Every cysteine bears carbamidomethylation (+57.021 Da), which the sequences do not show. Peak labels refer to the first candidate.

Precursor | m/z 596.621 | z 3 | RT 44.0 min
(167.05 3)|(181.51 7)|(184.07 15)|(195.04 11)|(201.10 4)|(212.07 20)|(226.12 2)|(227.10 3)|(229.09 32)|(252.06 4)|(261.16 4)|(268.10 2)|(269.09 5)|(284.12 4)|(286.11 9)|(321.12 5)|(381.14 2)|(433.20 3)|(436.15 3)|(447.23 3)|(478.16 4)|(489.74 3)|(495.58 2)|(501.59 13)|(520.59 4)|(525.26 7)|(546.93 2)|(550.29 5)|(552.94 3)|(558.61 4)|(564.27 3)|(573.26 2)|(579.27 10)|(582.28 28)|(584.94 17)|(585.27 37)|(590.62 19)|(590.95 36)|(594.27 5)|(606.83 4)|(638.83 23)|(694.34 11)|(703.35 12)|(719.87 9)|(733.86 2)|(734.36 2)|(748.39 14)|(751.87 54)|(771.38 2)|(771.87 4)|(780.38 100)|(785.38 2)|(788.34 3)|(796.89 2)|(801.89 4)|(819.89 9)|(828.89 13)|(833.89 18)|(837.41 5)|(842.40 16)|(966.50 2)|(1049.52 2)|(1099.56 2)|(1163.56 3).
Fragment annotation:
| m/z | ion |
|---|---|
| 780.38 | y13++ |
| 751.87 | y12++ |
| 590.95 | precursor-NH3+++ |
| 229.09 | b2 |
| 582.28 | y9++ |
| 638.83 | y10++ |
| 212.07 | b2-NH3 |
| 590.62 | precursor-H2O+++ |
| 748.39 | y13-CH4SO++ |
| 501.59 | y12+++ |
| 828.89 | y14-NH3++ |
| 703.35 | y11++ |
| 694.34 | y11-H2O++ |
| 286.11 | b3 |
| 719.87 | y12-CH4SO++ |
| 525.26 | y8++ |
| 837.41 | y14++ |
| 269.09 | b3-NH3 |
| 550.29 | y9-CH4SO++ |
| 594.27 | y4 |
| 284.12 | int(GPE) |
| 558.61 | y14+++ |
| 606.83 | y10-CH4SO++ |
| 201.10 | a2 |
| 520.59 | y13+++ |
| 771.87 | y13-NH3++ |
| 261.16 | y2 |
| 227.10 | int(PE) |
| 433.20 | y6++ |
| 447.23 | y3 |
| 489.74 | y7++ |
| 1163.56 | y9 |
| 1049.52 | y8 |
| 268.10 | b3-H2O |
| 771.38 | y13-H2O++ |
| 1099.56 | y9-CH4SO |
Suggested sequence: NNGPELNAIRDM(+15.99)WNK
Estimated confidence: 0.99
Alternative assignments: -
Molecular formula: C75H118N24O25S; Intensity explained: 71%; Cleavages seen: 12 of 14; Source protein: Intraflagellar transport protein 172 (IFT172, Q5DM57); Measured neutral mass: 1786.841 Da

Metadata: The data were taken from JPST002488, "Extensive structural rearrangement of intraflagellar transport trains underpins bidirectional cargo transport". Sample species: Chlamydomonas reinhardtii. The study determines the structure of retrograde intraflagellar transport trains in Chlamydomonas cilia using cryo-electron tomography and in situ cross-linking mass spectrometry. Cilia from a temperature-sensitive dynein-2 mutant, shifted to the restrictive temperature to enrich retrograde trains, were cross-linked with DSSO during deciliation. Size-exclusion fractions of the digest were analysed by LC-MS in two independent preparations. Deciliated cilia cross-linked in situ with 1 mM DSSO, acetone precipitated, reduced, alkylated, digested with trypsin/LysC, C18 desalted, fractionated by Superdex 30 size exclusion chromatography; Orbitrap Eclipse LC-MS with FAIMS at several compensation voltages. Sample details: strain: CC-4422 (dhc1b-3, mt+); genotype: dhc1b-3 temperature-sensitive dynein-2 heavy chain mutant; material: cilia; treatment: 34 °C for 10 hours, in situ DSSO cross-linking; medium: Tris-acetate-phosphate (TAP); extract: DSSO cross-linked peptides, size exclusion chromatography fraction; fraction: SEC B12. Peptides were produced with trypsin as the protease. Analysis was carried out on Orbitrap Eclipse.